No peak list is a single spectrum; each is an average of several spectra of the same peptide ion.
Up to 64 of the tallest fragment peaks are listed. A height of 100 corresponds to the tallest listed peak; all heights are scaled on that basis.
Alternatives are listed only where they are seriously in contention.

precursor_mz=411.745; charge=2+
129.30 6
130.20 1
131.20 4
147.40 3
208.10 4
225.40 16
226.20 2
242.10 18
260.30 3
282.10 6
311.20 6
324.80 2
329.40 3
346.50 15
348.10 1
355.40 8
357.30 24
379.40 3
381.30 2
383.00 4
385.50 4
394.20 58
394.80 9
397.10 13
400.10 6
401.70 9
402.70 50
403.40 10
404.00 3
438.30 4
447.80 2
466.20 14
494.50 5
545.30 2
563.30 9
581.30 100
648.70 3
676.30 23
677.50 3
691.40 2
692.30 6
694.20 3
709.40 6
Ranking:
#1 LQSHPLK [very strong]
Modifications: none
Molecular formula: C37H63N11O10
Cleavages seen: 5 of 6
Annotation:
129.30 6 ?
130.20 1 ?
131.20 4 ?
147.40 3 ?
208.10 4 ?
225.40 16 ?
226.20 2 ?
242.10 18 b2
260.30 3 y2
282.10 6 ?
311.20 6 b3-H2O
324.80 2 ?
329.40 3 ?
346.50 15 ?
348.10 1 ?
355.40 8 ?
357.30 24 y3
379.40 3 ?
381.30 2 ?
383.00 4 ?
385.50 4 ?
394.20 58 ?
394.80 9 ?
397.10 13 ?
400.10 6 ?
401.70 9 ?
402.70 50 precursor-H2O++
403.40 10 ?
404.00 3 ?
438.30 4 ?
447.80 2 ?
466.20 14 b4
494.50 5 ?
545.30 2 b5-H2O
563.30 9 b5
581.30 100 y5
648.70 3 ?
676.30 23 b6
677.50 3 ?
691.40 2 y6-H2O
692.30 6 y6-NH3
694.20 3 ?
709.40 6 y6

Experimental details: This sample is of Escherichia coli origin. Fragmentation was carried out by CID. The fragment scans are low resolution (about ±0.5 m/z).